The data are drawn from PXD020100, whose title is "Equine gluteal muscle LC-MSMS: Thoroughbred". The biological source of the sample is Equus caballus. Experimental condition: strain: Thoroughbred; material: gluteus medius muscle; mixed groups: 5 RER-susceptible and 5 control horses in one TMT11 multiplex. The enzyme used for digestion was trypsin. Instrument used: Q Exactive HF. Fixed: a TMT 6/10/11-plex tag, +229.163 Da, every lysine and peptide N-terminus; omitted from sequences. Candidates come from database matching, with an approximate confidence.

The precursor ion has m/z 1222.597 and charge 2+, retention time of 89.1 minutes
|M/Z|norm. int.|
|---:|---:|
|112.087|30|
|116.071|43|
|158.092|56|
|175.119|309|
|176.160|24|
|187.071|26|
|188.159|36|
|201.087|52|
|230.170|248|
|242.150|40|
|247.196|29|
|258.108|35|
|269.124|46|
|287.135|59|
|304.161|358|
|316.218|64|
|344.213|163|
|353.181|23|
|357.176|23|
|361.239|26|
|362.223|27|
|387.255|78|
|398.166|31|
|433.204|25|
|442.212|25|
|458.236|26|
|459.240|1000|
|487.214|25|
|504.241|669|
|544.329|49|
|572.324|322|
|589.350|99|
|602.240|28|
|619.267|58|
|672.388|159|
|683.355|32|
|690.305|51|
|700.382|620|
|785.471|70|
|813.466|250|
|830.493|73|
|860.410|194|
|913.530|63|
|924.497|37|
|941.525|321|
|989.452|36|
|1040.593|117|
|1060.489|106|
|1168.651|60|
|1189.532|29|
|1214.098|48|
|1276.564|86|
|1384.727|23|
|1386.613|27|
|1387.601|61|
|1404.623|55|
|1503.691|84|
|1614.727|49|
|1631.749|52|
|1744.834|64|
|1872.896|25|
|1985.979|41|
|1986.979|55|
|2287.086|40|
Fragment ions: {"R-NH3 immonium": 112.087, "y1-NH3": 158.092, "y1": 175.119, "int EG": 187.071, "int EA": 201.087, "tag ion": 230.170, "int LQ": 242.150, "int AEG": 258.108, "y2-NH3": 287.135, "y2": 304.161, "a1": 316.218, "b1": 344.213, "int DLQ": 357.176, "y3": 433.204, "b2-NH3": 442.212, "b2": 459.240, "y4-NH3": 487.214, "y4": 504.241, "a3": 544.329, "b3": 572.324, "y5-NH3": 602.240, "y5": 619.267, "a4": 672.388, "b4-NH3": 683.355, "y6": 690.305, "b4": 700.382, "a5": 785.471, "b5": 813.466, "y8": 860.410, "a6": 913.530, "b6-NH3": 924.497, "b6": 941.525, "y9": 989.452, "b7": 1040.593, "y10": 1060.489, "b8": 1168.651, "y11": 1189.532, "p-NH3 2+": 1214.098, "y12": 1276.564, "b10": 1384.727, "y13-H2O": 1386.613, "y13-NH3": 1387.601, "y13": 1404.623, "y14": 1503.691, "y15-NH3": 1614.727, "y15": 1631.749, "y16": 1744.834, "y17": 1872.896, "y18": 1985.979, "y18 isotope": 1986.979}
Top hit: NDLQLQVQSEAEGLADAEER (very strong, 99%)
Modified residues: only the fixed ones | Elemental formula: C98[13C]4H167N28[15N]O40 | Bond coverage: 18 of 19 | Measured neutral mass: 2443.179 Da | Order taken from the database: G13-L14